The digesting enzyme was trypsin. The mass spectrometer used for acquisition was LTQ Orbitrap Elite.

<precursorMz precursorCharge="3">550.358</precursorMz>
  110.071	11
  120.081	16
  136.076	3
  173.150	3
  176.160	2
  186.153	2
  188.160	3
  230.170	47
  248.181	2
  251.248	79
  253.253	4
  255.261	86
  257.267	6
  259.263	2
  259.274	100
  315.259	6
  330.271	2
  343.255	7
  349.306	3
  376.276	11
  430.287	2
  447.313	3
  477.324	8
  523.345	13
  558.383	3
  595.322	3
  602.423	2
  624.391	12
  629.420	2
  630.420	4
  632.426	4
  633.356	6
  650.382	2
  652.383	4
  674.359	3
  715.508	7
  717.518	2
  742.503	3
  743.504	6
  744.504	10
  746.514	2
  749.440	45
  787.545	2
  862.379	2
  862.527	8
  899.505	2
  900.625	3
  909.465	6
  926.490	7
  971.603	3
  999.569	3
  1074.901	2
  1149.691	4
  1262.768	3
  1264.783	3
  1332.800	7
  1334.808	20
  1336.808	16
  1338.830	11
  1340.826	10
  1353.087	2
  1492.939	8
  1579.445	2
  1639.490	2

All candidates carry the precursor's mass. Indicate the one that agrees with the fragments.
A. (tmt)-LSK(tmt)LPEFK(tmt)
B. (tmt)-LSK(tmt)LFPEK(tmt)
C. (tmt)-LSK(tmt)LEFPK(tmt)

A, that is, (tmt)-LSK(tmt)LPEFK(tmt). The number of matched b and y ions is 9 for A, 7 for B and 7 for C.

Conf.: 99%
Identified fragments: 120.081 is F immonium | 230.170 is intact tag | 315.259 is a1 | 343.255 is b1 | 376.276 is y1 | 430.287 is b2 | 523.345 is y2 | 652.383 is y3 | 749.440 is y4 | 787.545 is b3 | 862.527 is y5 | 900.625 is b4